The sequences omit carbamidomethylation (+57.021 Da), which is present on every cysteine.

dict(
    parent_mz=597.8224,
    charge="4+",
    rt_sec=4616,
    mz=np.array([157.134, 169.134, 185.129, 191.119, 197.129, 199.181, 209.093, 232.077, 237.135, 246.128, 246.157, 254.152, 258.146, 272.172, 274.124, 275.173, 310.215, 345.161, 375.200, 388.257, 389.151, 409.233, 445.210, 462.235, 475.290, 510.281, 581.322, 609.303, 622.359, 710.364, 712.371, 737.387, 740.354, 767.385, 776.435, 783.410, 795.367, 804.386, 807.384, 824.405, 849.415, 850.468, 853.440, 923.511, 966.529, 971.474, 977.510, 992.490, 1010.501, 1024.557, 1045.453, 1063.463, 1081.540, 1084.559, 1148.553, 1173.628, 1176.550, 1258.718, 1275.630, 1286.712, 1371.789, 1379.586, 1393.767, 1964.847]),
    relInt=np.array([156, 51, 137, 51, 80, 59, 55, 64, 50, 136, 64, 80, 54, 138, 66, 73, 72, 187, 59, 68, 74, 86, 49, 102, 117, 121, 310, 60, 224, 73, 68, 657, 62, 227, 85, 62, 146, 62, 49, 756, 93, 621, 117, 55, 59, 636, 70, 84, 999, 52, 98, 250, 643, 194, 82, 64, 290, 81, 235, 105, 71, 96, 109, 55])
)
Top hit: QPILDANDKPVILFGGEATHPR [90%]
Molecular formula: C107H170N30O32
Share of listed intensity explained: 31%
Backbone bonds with an ion: 10 of 21
Measured neutral mass: 2387.260 Da
Assignments: b2-NH3 209.093; y2 272.172; int PVI 310.215; y3 409.233; y4 510.281; y5 581.322; y6 710.364; y7 767.385; y8-NH3 807.384; y8 824.405; b8-H2O 849.415; y9 971.474; b9-H2O 977.510; y10 1084.559; b11-H2O 1173.628; b12-H2O 1286.712; y13 1393.767
Likely co-fragmented peptide: IACLDFSLQK (2+, m/z 597.81): b2 185.129; y2 275.173; b3 345.161; y3 388.257; y4 475.290; y5 622.359; y6 737.387; y7 850.468; y8 1010.501; y9 1081.540

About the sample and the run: Recorded for this sample: organism: Cuerna striata; material: spermatostyles (pooled from several males); extract: SDS-PAGE gel slice, in-gel tryptic digest; fraction: gel slice 2. Protease: trypsin. MS used: Orbitrap Fusion Lumos.